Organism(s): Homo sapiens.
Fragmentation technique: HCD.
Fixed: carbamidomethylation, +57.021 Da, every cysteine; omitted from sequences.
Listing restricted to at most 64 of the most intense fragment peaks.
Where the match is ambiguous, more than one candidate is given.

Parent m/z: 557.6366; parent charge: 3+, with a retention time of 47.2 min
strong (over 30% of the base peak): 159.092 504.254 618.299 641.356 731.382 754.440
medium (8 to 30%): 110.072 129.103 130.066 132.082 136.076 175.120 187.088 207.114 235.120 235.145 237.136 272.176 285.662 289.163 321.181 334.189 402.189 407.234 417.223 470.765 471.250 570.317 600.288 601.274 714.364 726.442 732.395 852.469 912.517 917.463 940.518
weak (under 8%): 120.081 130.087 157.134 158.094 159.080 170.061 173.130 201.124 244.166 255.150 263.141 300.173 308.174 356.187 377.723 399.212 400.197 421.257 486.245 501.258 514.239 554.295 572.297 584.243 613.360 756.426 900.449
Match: PHVHVALWINSQGGR, secure
Modifications: none
Chemical formula: C75H115N25O19
Calculated monoisotopic mass: 1669.8801 Da
Precursor error: +4.7 ppm
Matched intensity: 72%
Bond coverage: 12 of 14
Neutral mass: 1669.888 Da
Stretches of unproven order: P1-H2
Peak annotations: 110.072 (imm. H), 158.094 (y1-NH3+), 159.092 (imm. W), 175.120 (y1+), 235.120 (b2+), 237.136 (int(HV)), 272.176 (int(LW-CO)), 285.662 (b5++), 289.163 (y3+), 300.173 (int(LW)), 308.174 (int(HVA)), 321.181 (b6++), 334.189 (b3+), 377.723 (b7++), 399.212 (y4-H2O+), 400.197 (y4-NH3+), 417.223 (y4+), 421.257 (int(HVAL)), 470.765 (b8++), 471.250 (b4+), 486.245 (y5-H2O+), 504.254 (y5+), 570.317 (b5+), 600.288 (y6-H2O+), 601.274 (y6-NH3+), 613.360 (a6+), 618.299 (y6+), 641.356 (b6+), 726.442 (a7+), 731.382 (y7+), 754.440 (b7+), 917.463 (y8+), 940.518 (b8+)